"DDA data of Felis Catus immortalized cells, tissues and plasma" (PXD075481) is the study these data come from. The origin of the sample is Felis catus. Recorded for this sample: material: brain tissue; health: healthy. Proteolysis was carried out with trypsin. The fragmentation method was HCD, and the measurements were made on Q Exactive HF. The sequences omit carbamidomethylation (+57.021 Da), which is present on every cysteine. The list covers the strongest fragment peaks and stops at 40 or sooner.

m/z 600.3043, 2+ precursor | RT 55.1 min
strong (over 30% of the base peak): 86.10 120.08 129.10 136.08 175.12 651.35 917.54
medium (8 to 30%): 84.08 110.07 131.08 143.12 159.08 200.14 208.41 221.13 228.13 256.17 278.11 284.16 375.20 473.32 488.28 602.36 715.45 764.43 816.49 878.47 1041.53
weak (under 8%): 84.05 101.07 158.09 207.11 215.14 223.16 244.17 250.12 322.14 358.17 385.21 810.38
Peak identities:
175.12 y_1
375.20 y_3
488.28 y_4
651.35 y_5
764.43 y_6
878.47 y_7
1041.53 y_8
159.08 b_2
322.14 b_3
158.09 y_1-NH3
358.17 y_3-NH3
131.08 a_2
200.14 internal-NI-CO
228.13 internal-NI
250.12 internal-YN-CO
278.11 internal-YN
84.05 imm(E-H2O)
86.10 imm(L/I)
136.08 imm(Y)
Proposed peptides: {"SAYNIYIAER": 0.99}
Modified residues: none
Formula: C54H82N14O17
Cleavages seen: 7 of 9
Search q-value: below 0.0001
Species: Felis catus
Measured neutral mass: 1198.594 Da
Residues whose order the peaks leave open: S1-A2, A8-E9